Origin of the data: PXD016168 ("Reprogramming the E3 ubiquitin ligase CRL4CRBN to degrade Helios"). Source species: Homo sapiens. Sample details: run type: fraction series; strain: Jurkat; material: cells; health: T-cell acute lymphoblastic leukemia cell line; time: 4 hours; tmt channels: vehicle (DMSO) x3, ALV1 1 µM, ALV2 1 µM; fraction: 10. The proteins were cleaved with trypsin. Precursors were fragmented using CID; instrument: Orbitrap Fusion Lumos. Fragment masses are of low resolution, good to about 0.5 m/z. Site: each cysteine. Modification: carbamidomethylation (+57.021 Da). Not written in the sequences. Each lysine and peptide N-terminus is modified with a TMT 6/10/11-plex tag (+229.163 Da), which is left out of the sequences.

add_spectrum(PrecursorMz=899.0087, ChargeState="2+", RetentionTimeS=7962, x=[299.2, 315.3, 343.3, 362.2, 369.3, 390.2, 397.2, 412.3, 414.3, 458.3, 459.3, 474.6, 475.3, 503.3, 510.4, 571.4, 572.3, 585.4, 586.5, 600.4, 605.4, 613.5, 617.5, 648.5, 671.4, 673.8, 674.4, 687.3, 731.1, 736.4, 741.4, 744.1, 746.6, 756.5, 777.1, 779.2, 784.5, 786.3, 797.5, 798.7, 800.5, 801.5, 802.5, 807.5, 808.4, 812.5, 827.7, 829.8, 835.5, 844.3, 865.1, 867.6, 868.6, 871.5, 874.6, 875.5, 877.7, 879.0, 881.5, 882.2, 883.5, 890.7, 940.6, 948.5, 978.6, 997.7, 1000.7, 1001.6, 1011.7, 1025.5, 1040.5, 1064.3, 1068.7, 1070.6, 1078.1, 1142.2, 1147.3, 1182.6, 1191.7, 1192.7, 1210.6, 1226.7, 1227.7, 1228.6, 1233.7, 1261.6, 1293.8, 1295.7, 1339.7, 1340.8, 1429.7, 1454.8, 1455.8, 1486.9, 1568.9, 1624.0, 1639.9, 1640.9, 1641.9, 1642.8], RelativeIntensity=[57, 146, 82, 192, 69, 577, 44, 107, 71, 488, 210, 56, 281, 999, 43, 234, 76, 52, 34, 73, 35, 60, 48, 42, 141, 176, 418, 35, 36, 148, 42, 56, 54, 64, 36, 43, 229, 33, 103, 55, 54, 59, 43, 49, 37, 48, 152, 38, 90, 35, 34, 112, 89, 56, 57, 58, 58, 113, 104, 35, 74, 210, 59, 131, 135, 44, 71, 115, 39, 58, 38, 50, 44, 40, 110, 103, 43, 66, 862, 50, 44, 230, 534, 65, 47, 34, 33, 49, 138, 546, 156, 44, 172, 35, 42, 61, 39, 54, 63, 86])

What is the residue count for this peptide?
Number of residues: 14.

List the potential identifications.
1) IDLPEAQANLSQLR, probability 0.98

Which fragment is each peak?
{"y4": 503.3, "y7": 801.5, "y9": 1000.7, "y11": 1226.7, "y12": 1339.7, "y13": 1454.8, "b1": 343.3, "b2": 458.3, "b3": 571.4, "b5": 797.5, "y7-NH3": 784.5, "b7-H2O": 978.6, "a1": 315.3, "b3 M+1": 572.3, "b5 M+1": 798.7}

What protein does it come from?
Mitochondrial ribosome-associated GTPase 2 (MTG2, Q9H4K7), residues 347 to 360.

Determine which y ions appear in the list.
y4, y7, y9, y11, y12 and y13.

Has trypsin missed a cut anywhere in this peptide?
No site was missed.

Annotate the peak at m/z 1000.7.
m/z: 1000.7 | Ion: y9 | Description: the last 9 residues (AQANLSQLR), charge 1+